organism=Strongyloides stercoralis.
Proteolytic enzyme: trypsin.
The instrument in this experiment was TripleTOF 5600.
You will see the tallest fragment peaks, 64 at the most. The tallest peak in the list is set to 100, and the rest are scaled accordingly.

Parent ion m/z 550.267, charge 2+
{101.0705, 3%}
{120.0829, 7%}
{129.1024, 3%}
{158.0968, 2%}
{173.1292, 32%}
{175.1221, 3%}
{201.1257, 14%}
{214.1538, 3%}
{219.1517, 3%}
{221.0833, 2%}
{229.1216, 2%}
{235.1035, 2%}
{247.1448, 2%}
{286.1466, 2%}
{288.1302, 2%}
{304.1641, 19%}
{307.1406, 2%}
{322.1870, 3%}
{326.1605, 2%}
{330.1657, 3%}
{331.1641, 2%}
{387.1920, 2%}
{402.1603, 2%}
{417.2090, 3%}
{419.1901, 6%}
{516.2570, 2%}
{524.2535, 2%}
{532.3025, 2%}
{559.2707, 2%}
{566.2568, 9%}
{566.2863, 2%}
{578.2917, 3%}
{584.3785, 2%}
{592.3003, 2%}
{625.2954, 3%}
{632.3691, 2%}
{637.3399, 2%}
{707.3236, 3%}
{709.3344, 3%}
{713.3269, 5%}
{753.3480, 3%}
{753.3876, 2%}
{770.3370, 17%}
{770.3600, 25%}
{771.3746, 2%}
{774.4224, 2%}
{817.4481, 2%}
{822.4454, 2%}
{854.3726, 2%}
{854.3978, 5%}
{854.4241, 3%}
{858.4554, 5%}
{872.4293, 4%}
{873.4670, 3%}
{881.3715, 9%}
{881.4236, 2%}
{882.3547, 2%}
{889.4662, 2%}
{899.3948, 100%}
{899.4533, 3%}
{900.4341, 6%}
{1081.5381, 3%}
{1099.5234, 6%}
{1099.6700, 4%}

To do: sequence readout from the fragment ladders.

The precursor at m/z 550.267 with charge 2+ has a neutral mass of 1098.519 Da.

y ladder, starting at 19.018 for water plus a proton, read from the C-terminus:
y1 175.1221: +156.1043 = R
y2 304.1641: +129.0420 = E
y3 419.1901: +115.0260 = D
y4 566.2568: +147.0667 = F
y5 713.3269: +147.0701 = F
y6 770.3370: +57.0101 = G
y7 899.3948: +129.0578 = E
From the last y ion up to MH+: 200.13 = a gap that fits L/I + S, or T + V (order open)

b ladder, read from the N-terminal end, beginning with a proton (1.007):
b2 201.1257: +200.1184 = a gap that fits L/I + S, or T + V (order open)
b3 330.1657: +129.0400 = E
b4 387.1920: +57.0263 = G

These singly charged ions give only part of the sequence: <gap 200.1184>EGFFDER.

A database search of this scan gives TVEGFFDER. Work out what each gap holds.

200.1184: TV, 200.116 by calculation
Peptide mass: 1098.498 Da (calculated).

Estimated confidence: high, 90%
Matched peaks:
  175.1221 y1
  304.1641 y2
  419.1901 y3
  566.2568 y4
  713.3269 y5
  770.3370 y6
  899.3948 y7
  201.1257 b2
  330.1657 b3
  387.1920 b4
  286.1466 y2-H2O
  402.1603 y3-NH3
  881.3715 y7-H2O
  882.3547 y7-NH3
  173.1292 a2
  229.1216 int. VE
  120.0829 F immonium